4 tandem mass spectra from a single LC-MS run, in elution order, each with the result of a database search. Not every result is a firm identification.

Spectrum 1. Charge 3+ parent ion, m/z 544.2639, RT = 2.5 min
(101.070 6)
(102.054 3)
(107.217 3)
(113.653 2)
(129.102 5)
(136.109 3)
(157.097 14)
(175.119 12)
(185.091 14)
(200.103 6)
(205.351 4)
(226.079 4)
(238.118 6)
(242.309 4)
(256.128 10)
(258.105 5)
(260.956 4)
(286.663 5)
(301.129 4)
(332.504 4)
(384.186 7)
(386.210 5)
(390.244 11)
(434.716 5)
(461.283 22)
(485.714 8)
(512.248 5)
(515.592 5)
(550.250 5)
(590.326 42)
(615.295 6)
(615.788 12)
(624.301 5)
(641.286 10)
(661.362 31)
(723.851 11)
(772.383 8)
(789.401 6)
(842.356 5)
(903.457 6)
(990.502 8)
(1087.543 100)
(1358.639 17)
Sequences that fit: no peptide assigned

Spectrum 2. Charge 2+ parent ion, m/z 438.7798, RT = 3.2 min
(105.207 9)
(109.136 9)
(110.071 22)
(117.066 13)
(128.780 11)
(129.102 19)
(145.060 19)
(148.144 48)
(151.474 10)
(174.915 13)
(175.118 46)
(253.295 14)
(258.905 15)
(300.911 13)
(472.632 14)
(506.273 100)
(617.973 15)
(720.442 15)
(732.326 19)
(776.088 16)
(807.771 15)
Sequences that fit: none found

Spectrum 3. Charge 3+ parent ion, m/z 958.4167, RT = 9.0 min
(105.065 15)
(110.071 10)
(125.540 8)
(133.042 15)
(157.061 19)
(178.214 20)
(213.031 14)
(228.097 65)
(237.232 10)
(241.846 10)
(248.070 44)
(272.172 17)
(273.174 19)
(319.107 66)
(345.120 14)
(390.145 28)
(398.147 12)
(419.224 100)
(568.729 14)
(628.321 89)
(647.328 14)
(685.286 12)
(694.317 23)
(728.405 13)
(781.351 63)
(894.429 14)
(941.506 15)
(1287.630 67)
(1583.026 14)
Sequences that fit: no peptide assigned

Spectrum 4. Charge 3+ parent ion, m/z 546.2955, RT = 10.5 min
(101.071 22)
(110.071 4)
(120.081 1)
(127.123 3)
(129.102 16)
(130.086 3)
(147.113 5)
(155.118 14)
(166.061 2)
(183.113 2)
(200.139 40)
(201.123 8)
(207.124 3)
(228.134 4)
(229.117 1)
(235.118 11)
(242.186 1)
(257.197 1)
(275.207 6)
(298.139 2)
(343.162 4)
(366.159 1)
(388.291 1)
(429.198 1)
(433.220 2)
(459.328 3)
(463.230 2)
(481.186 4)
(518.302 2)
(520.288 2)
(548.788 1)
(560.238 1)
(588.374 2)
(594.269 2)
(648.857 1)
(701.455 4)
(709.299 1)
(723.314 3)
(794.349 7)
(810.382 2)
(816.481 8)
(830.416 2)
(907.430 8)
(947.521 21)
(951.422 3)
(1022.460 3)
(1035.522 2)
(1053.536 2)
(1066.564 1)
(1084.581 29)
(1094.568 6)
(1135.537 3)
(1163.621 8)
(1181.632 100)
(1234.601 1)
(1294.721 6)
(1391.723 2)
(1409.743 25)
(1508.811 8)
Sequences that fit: no peptide assigned

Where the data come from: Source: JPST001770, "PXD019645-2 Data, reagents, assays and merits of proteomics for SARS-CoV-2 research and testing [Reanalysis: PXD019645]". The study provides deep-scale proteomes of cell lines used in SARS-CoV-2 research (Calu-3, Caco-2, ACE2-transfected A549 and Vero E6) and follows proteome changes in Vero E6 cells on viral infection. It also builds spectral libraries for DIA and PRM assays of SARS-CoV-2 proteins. The peptides result from digestion with trypsin. The peptides were measured on Orbitrap Fusion Lumos.